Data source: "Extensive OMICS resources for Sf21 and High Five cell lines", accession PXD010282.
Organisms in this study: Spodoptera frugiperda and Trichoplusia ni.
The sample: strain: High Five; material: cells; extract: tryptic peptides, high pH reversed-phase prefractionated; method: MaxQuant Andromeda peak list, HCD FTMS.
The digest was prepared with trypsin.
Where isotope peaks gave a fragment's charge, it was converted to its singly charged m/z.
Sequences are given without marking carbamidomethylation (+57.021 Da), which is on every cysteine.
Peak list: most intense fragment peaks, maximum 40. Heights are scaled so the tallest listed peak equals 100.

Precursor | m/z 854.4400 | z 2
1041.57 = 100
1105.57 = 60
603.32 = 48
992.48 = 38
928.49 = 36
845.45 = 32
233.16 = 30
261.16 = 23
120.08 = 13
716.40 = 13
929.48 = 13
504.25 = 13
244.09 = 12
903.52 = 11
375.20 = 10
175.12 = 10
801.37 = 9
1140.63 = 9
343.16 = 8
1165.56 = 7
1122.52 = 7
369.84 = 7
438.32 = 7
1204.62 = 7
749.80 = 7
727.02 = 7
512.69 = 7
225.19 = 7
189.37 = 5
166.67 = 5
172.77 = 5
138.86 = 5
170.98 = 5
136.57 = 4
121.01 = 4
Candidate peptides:
1. LFNEVLM(ox)EISQNVR (prob. 99%)
PTMs: oxidation on M7
Molecular formula: C74H122N20O24S
Calculated monoisotopic mass: 1706.8662 Da
Bond coverage: 9 of 13
Source protein: Protein regulator of cytokinesis 1-like isoform X1 (LOC113495754, A0A7E5VQA7)
Organism: Trichoplusia ni
Peak assignments:
120.08: imm(F)
175.12: y1
233.16: a2
244.09: NE internal
261.16: b2
343.16: NEV internal
375.20: b3
504.25: b4
603.32: b5
716.40: b6
845.45: y7
928.49: y8-CH4SO
992.48: b8
1041.57: y9-CH4SO
1105.57: b9
1204.62: y10